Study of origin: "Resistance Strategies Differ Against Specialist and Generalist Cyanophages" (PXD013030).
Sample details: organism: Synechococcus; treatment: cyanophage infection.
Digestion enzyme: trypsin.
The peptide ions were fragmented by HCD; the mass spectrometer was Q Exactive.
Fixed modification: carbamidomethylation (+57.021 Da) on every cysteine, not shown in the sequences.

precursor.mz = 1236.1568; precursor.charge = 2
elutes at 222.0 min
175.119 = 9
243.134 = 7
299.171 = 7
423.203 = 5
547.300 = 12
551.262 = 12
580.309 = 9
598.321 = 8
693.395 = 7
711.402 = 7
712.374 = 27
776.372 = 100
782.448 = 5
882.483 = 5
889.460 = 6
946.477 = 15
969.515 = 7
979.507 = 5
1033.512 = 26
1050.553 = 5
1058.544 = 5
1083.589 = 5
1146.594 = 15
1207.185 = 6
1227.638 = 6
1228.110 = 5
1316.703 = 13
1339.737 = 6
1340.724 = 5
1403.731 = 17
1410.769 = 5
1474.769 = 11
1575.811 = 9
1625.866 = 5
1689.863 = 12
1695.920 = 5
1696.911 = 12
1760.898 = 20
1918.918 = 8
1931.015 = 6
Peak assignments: 175.119 y1 +R | 423.203 y3 +TM[Oxidation] | 551.262 y5 +GA | 776.372 y8 +PGA | 889.460 y9 +L | 946.477 y10 +G | 1033.512 y11 +S | 1146.594 y12 +L | 1316.703 y14 +GL | 1403.731 y15 +S | 1474.769 y16 +A | 1575.811 y17 +T | 1689.863 y18 +N | 1760.898 y19 +A | 1931.015 y21 +GI | 1058.544 y23(2+) +GQ | 243.134 b2 +EL | 598.321 b6 | 711.402 b7 +I | 782.448 b8 +A | 1695.920 b18 | 712.374 y8-64 | 882.483 y10-64 | 969.515 y11-64 | 1339.737 y15-64 | 1410.769 y16-64 | 1625.866 y18-64 | 580.309 b6-18 | 693.395 b7-18 | 1050.553 b11-18 | 1227.638 precursor-17(2+) | 299.171 internal-IGQ
Match: ELIGQGIANTASGLLSGLPGAGATM[Oxidation]R, 99%
Modifications: oxidation on M25; Theoretical neutral mass: 2470.2850 Da; Precursor mass error: +5.7 ppm; Explained intensity: 88%; Bonds covered: 18 of 25